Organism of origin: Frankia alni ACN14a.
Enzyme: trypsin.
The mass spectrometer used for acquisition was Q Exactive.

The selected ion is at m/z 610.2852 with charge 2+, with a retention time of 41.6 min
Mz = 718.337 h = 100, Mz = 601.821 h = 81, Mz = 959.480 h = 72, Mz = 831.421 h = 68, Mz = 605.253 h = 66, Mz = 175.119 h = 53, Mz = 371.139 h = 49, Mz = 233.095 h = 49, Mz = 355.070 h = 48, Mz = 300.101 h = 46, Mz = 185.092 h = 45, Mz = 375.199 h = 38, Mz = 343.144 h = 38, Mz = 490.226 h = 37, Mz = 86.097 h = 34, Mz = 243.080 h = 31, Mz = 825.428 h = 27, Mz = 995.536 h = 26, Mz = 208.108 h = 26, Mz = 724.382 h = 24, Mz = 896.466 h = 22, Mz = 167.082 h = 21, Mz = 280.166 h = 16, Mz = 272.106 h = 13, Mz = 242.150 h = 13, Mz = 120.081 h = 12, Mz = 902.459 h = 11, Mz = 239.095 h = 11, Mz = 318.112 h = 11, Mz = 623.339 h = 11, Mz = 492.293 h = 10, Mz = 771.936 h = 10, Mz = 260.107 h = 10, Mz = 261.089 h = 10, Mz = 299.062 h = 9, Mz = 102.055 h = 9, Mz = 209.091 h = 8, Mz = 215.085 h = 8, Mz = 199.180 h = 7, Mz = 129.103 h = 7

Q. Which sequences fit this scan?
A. EMGALLDDAER - 99%

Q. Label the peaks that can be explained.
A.
86.097,immonium L/I
102.055,a1
175.119,y1
233.095,a2
242.150,int(GAL)
243.080,b2-H2O
260.107,int(MGA)
261.089,b2
300.101,b3-H2O
318.112,b3
371.139,b4-H2O
375.199,y3
490.226,y4
605.253,y5
718.337,y6
831.421,y7
902.459,y8
959.480,y9

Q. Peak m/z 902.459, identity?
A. That peak, m/z 902.459, is y8: the last 8 residues (ALLDDAER), charge 1+.

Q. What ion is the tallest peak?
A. The peak at m/z 718.337 belongs to y6, i.e. the last 6 residues (LDDAER), charge 1+.

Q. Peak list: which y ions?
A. y1, y3, y4, y5, y6, y7, y8 and y9.